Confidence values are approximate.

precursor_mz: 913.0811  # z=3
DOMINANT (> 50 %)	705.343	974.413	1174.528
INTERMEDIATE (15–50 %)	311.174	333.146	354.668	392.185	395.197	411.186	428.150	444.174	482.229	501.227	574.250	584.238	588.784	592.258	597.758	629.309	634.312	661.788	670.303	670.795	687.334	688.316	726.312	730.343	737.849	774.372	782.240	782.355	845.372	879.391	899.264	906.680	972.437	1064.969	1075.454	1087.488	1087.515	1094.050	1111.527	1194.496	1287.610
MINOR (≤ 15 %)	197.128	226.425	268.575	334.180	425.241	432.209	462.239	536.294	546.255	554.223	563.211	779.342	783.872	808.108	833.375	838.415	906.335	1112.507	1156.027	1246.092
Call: ELADYLC[+71.0371]EDAQQLSLEDTFSTM[+15.9949]K (firm)
PTMs: propionamide on C7 and oxidation on M22
Explained intensity: 44%
Bonds covered: 12 of 22
From protein: Inverted formin-2 (INF2, Q27J81)
Neutral mass: 2736.221 Da
Stretches of unproven order: E1-Y5, E8-A10, T18-F19, T21-K23
Annotated peaks: 395.197: y3, 482.229: y4, 730.343: y6, 845.372: y7, 974.413: y8, 1087.488: y9, 1174.528: y10, 1287.610: y11, 592.258: b5, 705.343: b6, 879.391: b7, 1194.496: b10, 1064.969: y18-NH3++, 411.186: b4-H2O, 574.250: b5-H2O, 687.334: b6-H2O, 444.174: int. EDAQ

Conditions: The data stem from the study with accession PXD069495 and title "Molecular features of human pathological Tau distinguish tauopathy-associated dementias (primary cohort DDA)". Taxon: Homo sapiens. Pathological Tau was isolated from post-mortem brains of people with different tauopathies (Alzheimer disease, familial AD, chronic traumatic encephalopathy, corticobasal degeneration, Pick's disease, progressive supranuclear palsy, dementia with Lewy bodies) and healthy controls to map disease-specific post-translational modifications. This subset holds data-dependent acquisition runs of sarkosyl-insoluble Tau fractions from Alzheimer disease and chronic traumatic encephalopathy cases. Experimental condition: material: cerebral cortex; clinical group: chronic traumatic encephalopathy; extract: sarkosyl-insoluble fraction. Enzyme: trypsin. Instrument = timsTOF Pro.